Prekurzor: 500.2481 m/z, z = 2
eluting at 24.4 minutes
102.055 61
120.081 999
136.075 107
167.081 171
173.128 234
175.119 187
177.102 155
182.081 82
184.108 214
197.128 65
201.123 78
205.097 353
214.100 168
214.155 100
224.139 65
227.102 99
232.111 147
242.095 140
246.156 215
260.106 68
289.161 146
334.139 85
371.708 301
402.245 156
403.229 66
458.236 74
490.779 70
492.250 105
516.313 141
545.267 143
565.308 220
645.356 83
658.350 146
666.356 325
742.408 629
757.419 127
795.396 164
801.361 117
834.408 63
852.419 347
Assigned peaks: 120.08 [immonium F], 205.10 [b2], 852.42 [y7], 666.36 [y5], 565.31 [y4], 175.12 [y1], 795.40 [y6], 402.25 [y3], 177.10 [a2], 289.16 [y2], 136.08 [immonium Y], 334.14 [b3], 834.41 [y7-H2O], 102.06 [immonium E]
Possible peptides: {"FGETYINR": "99%"}
Theoretical neutral mass: 998.4821 Da
Explained intensity: 47%
Backbone bonds with an ion: 7 of 7
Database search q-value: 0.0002
From protein: Lactaldehyde dehydrogenase (aldA, P25553)
Species: Escherichia coli
Measured neutral mass: 998.482 Da
Order taken from the database: none
Another precursor seems to contribute: QLVLSPDAR/2 at m/z 499.78, with 246.16 [y2], 458.24 [y4], 545.27 [y5], 658.35 [y6], 757.42 [y7]

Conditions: This one is from Escherichia coli. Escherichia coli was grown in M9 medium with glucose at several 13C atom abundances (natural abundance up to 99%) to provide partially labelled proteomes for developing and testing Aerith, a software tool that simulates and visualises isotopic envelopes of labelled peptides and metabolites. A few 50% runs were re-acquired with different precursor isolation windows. Sample details: material: cells; medium: M9 minimal medium with glucose; extract: TCA-acetone protein extract, FASP tryptic digest; treatment: 13C-glucose labelling; dose: 5% 13C atom abundance. The protease here was trypsin. Instrument: Orbitrap Fusion (fragmentation by HCD).